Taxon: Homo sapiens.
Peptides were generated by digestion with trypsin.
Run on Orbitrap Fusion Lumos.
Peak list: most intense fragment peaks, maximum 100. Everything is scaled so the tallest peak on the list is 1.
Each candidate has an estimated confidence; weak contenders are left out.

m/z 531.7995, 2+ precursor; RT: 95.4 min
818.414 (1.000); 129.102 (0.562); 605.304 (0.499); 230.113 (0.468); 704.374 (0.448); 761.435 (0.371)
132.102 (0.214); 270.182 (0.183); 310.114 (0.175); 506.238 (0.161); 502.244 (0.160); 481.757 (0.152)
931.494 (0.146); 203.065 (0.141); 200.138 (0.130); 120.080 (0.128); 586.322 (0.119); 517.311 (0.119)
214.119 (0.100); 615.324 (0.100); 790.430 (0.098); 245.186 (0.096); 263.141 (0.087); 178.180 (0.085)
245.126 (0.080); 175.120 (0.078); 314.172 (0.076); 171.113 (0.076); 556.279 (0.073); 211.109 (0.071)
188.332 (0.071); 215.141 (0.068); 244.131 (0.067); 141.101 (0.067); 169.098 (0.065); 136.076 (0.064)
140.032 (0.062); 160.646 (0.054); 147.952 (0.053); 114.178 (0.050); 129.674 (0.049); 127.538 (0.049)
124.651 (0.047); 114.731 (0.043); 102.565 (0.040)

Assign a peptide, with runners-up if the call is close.
DGHPVVVNIL
Est. probability: 99%

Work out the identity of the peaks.
b8 = 818.414, b6 = 605.304, b7 = 704.374, y1 = 132.102, b3 = 310.114, b5 = 506.238, b9 = 931.494, y2 = 245.186